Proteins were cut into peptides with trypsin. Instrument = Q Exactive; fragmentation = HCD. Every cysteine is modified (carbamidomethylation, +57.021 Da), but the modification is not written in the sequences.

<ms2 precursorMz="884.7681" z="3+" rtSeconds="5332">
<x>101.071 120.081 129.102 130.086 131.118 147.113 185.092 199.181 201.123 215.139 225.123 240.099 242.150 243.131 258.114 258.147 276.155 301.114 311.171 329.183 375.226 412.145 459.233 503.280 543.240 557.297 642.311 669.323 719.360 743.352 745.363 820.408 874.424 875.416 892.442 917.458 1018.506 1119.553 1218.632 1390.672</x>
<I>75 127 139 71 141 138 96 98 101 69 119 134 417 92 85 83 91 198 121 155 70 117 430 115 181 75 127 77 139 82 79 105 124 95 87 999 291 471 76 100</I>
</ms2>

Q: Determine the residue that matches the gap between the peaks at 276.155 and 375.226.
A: The residue mass of valine (V) is 99.068, which matches the gap of 99.071.

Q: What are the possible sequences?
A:
* LQSLDTSFLEQGDVTTPTSEQVEK: confident

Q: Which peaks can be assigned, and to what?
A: immonium Q (101.071), immonium F (120.081), y1-H2O (129.102), y1-NH3 (130.086), y1 (147.113), SL internal (201.123), b2-NH3 (225.123), b2 (242.150), y2-H2O (258.147), y2 (276.155), QGD internal (301.114), b3-H2O (311.171), b3 (329.183), y3 (375.226), y8(2+) (459.233), y4 (503.280), PTSEQ internal (543.240), b5 (557.297), PTSEQV internal (642.311), y6 (719.360), y7 (820.408), b8-H2O (874.424), b8-NH3 (875.416), b8 (892.442), y8 (917.458), y9 (1018.506), y10 (1119.553), y11 (1218.632), y13 (1390.672)

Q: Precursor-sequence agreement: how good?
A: Compared with the calculated m/z (884.7677), the error amounts to +0.4 ppm.